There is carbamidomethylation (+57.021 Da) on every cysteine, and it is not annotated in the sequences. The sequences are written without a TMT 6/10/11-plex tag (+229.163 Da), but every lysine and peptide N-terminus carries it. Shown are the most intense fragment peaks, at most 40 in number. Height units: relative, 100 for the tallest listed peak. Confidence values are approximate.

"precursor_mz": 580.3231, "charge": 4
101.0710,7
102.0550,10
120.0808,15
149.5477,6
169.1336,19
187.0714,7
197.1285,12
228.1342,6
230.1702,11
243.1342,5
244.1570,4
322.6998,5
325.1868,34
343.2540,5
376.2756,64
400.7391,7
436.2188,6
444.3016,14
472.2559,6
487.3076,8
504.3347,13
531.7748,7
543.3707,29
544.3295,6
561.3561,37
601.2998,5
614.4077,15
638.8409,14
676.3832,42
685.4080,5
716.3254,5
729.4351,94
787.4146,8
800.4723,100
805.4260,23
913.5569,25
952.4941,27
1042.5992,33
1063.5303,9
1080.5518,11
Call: LTVADALEPVQFEDGQK
Confidence in the match: near certain
Alternatives: none in contention
PTMs: only the fixed ones
Chemical formula: C98[13C]8H170N22[15N]2O33
Precursor error: +2.7 ppm
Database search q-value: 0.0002
Source protein: cAMP-dependent protein kinase type I-alpha regulatory subunit (PRKAR1A, P10644)
Taxon: Homo sapiens
Stretches of unproven order: P9-V10
Annotated peaks:
| m/z | ion |
|---|---|
| 376.2756 | y(1) |
| 504.3347 | y(2) |
| 561.3561 | y(3) |
| 676.3832 | y(4) |
| 805.4260 | y(5) |
| 952.4941 | y(6) |
| 1080.5518 | y(7) |
| 638.8409 | y(9)^2+ |
| 343.2540 | b(1) |
| 444.3016 | b(2) |
| 543.3707 | b(3) |
| 614.4077 | b(4) |
| 729.4351 | b(5) |
| 800.4723 | b(6) |
| 913.5569 | b(7) |
| 1042.5992 | b(8) |
| 487.3076 | y(2)-NH3 |
| 244.1570 | y(2)-NH3^2+ |
| 544.3295 | y(3)-NH3 |
| 787.4146 | y(5)-H2O |
| 1063.5303 | y(7)-NH3 |
| 531.7748 | y(7)-H2O^2+ |
| 169.1336 | int. PV-CO |
| 187.0714 | int. AD |
| 197.1285 | int. PV |
| 228.1342 | int. VQ |
| 243.1342 | int. LE |
| 325.1868 | int. PVQ |
| 472.2559 | int. PVQF |
| 601.2998 | int. PVQFE |
| 716.3254 | int. PVQFED |
| 101.0710 | imm(Q) |
| 102.0550 | imm(E) |
| 120.0808 | imm(F) |
| 230.1702 | cleaved tag |

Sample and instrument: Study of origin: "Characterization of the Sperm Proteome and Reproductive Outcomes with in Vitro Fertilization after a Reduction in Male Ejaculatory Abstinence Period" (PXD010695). Source organism: Homo sapiens. Proteins were cut into peptides with trypsin. Peptides were fragmented with HCD and the spectra were recorded on Orbitrap Fusion.